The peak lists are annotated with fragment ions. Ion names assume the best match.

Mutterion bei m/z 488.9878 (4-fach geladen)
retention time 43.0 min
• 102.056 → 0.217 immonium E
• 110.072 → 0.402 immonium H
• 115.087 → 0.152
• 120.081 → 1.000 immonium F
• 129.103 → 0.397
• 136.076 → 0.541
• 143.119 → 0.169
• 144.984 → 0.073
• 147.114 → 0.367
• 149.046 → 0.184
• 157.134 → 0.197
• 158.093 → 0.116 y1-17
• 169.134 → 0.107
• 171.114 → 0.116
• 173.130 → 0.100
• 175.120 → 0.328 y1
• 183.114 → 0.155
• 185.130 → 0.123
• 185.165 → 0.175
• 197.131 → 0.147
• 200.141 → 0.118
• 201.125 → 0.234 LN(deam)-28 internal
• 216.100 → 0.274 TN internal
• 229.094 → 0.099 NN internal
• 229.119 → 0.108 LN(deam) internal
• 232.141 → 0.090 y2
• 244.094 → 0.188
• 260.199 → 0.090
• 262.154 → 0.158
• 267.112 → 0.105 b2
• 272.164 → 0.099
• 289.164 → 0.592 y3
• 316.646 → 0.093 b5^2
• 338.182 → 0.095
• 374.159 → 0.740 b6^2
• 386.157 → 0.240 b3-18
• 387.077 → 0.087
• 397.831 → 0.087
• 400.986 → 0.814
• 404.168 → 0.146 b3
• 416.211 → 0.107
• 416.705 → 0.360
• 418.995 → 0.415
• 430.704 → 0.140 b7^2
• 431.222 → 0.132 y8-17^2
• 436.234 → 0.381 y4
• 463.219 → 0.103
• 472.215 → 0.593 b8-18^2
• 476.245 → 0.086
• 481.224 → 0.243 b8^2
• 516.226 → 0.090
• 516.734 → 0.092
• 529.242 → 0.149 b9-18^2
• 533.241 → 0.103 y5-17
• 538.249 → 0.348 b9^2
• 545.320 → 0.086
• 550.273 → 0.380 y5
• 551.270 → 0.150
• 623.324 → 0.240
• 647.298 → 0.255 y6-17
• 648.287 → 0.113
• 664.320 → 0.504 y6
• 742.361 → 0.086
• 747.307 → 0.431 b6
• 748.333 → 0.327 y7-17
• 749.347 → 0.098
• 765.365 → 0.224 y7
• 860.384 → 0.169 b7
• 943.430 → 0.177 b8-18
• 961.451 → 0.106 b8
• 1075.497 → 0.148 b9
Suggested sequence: HEHLN(deam)DITNLTNNFGGR
How sure: 0.95
Elemental formula: C82H125N27O29
Species: Saccharomyces cerevisiae
Measured neutral mass: 1951.922 Da

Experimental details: Organism(s): Saccharomyces cerevisiae. The sample: material: mitochondria; genotype: wild type; method: Orbitrap Exploris 480, DDA positive mode. Enzyme used for proteolysis: trypsin. These are HCD spectra.